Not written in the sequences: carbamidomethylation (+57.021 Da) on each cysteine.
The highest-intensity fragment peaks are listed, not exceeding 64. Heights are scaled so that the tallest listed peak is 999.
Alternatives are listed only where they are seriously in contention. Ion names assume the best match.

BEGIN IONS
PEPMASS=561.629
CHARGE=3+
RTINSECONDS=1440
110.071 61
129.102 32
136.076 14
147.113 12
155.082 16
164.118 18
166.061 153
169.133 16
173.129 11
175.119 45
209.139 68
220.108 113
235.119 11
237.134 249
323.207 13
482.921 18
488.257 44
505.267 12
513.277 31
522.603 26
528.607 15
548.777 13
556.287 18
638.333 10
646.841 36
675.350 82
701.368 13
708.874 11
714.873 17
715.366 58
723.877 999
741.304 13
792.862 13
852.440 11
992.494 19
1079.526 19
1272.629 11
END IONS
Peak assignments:
175.119  y1
556.287  y4
505.267  y8^2+
548.777  y9^2+
646.841  y11^2+
675.350  y12^2+
723.877  y13^2+
482.921  y13^3+
528.607  y14^3+
237.134  b2
488.257  b5
992.494  y8-17
1079.526  y9-17
714.873  y13-18^2+
715.366  y13-17^2+
209.139  a2
155.082  int PG
235.119  int HP
110.071  imm H
136.076  imm Y
Top candidate: VHPGPVSPAREAFYR, probability 99%
Calculated mass: 1681.8689 Da
Explained intensity: 78%
Cleavages seen: 9 of 14
Measured neutral mass: 1681.865 Da
Order taken from the database: P8-E11, A12-Y14

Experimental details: Sample details: run type: standard. The data were collected using HCD fragmentation. No biological sample was used; the peptides were synthesised.